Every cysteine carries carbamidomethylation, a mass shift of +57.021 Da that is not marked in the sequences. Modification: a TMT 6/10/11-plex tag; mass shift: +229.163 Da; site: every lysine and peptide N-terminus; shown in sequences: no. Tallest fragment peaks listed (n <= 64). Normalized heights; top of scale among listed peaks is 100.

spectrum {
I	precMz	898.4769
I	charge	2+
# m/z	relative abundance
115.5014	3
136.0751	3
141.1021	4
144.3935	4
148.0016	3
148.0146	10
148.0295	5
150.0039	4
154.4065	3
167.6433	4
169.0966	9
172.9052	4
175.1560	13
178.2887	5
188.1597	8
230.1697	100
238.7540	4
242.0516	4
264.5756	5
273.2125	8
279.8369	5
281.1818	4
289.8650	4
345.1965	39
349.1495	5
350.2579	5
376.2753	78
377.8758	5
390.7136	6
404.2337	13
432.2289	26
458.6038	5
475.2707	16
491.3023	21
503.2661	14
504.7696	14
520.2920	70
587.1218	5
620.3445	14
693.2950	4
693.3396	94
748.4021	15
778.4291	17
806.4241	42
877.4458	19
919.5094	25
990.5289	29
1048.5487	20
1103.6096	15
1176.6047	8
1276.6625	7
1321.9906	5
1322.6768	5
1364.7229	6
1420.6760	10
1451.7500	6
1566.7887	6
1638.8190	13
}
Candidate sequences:
  DSAW[Trp->Kynurenin]ILEQEDK: 0.90
Share of listed intensity explained: 71% | Backbone bonds with an ion: 10 of 10 | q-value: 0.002 | Protein's organism: Mus musculus
Ion assignments:
230.1697: intact tag
345.1965: b1
349.1495: SAW[Trp->Kynurenin] internal
376.2753: y1
404.2337: a2
432.2289: b2
475.2707: a3
491.3023: y2
503.2661: b3
620.3445: y3
693.3396: b4
748.4021: y4
778.4291: a5
806.4241: b5
877.4458: y5
919.5094: b6
990.5289: y6
1048.5487: b7
1103.6096: y7
1176.6047: b8
1276.6625: y8-17
1364.7229: y9
1420.6760: b10
1451.7500: y10

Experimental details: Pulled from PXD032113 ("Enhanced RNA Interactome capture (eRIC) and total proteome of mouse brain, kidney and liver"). Material from Mus musculus was analysed. Ex vivo enhanced RNA interactome capture (eRIC) was used to define the RNA-bound proteomes of mouse brain, kidney and liver, comparing UV-crosslinked organ cryosections with non-crosslinked controls and with the total proteome input. Sample details: strain: C57BL/6J; genotype: wild type. Protein cleavage by trypsin. MS/MS acquired on Orbitrap Fusion Lumos.